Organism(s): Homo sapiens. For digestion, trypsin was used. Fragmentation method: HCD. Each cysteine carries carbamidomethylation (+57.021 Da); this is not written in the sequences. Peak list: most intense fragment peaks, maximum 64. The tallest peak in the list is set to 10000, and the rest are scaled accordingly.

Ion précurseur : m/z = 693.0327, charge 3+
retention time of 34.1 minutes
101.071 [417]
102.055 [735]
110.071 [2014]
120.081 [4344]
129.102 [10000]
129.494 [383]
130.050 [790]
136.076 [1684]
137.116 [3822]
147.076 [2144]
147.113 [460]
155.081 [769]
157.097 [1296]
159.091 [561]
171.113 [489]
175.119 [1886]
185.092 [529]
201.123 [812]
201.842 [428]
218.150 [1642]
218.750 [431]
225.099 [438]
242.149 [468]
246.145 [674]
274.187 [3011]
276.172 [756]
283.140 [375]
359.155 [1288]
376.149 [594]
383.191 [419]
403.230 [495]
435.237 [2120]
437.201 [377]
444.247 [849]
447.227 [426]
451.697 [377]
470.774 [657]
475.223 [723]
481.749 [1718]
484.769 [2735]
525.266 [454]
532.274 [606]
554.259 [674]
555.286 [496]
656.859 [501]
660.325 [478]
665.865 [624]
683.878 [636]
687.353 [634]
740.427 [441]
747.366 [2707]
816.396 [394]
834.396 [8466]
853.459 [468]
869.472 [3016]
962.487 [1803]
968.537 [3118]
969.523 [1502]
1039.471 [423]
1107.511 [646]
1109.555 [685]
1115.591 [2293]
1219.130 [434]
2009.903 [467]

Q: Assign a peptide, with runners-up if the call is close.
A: IGHRYIEVFKSSQEEVR - 99%

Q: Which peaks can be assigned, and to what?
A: 834.396: y7 | 120.081: imm(F) | 968.537: b8 | 869.472: b7 | 274.187: y2 | 484.769: b8(2+) | 747.366: y6 | 1115.591: b9 | 435.237: b7(2+) | 110.071: imm(H) | 175.119: y1 | 962.487: y8 | 481.749: y8(2+) | 136.076: imm(Y) | 276.172: internal-FK | 102.055: imm(E) | 1109.555: y9 | 687.353: precursor-NH3(3+) | 665.865: b11(2+) | 532.274: y4 | 656.859: b11-H2O(2+) | 555.286: y9(2+) | 403.230: y3 | 171.113: b2 | 660.325: y5 | 740.427: b6 | 101.071: imm(Q) | 816.396: y7-H2O

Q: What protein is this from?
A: Heterogeneous nuclear ribonucleoprotein F (HNRNPF, P52597), residues 176 to 192.